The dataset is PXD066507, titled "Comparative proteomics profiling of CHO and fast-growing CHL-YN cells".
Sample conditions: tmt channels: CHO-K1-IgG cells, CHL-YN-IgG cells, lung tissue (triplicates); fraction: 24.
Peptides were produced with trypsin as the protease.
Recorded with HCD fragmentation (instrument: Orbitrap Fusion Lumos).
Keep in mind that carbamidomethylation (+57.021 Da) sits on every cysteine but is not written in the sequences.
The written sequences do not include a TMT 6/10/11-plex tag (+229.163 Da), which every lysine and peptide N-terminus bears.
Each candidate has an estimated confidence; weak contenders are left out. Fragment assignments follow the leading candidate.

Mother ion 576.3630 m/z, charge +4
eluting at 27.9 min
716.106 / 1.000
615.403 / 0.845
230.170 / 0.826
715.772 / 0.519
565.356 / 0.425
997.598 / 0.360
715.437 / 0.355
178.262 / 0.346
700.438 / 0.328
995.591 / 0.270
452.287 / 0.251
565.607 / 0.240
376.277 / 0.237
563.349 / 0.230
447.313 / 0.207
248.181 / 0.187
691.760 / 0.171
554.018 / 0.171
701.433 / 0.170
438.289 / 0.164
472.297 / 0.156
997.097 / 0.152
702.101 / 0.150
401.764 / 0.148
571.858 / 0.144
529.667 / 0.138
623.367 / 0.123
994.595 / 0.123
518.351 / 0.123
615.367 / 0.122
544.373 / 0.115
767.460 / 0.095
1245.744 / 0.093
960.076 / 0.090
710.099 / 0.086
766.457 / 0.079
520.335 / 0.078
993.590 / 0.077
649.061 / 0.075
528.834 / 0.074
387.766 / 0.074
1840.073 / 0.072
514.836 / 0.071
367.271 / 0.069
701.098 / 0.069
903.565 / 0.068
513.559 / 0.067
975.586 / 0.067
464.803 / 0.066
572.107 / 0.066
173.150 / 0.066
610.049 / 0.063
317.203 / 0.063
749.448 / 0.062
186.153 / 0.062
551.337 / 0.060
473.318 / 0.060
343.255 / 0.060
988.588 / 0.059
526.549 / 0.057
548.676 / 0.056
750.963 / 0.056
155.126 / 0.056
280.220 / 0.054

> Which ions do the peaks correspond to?
y1 +K 376.277
y2 +A 447.313
y3 +A 518.351
y4 +P 615.403
y9++ 700.438
y10++ +T 750.963
b1 +S 317.203
b3++ +QK 401.764
b4 +T 903.565
b4++ 452.287
b6++ +PT 551.337
b7++ +Q 615.367
b8+++ +K 529.667
b9+++ +T 563.349
precursor-H2O++++ 571.858
precursor-NH3++++ 572.107
tag ion 230.170

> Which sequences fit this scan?
  SQKTPTQKTPAAK (prob. 99%)

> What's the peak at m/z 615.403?
The ion observed at m/z 615.403 is y4. It represents the last 4 residues (PAAK), charge 1+.

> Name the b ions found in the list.
b1, b3, b4, b6, b7, b8 and b9.

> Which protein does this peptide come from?
Large ribosomal subunit protein eL14 (Rpl14, A0A8C2L675), residues 195 to 207; the same sequence is also encoded elsewhere (other genes: 2).

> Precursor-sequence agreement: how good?
The error is +1.6 ppm, given a calculated m/z of 576.3621.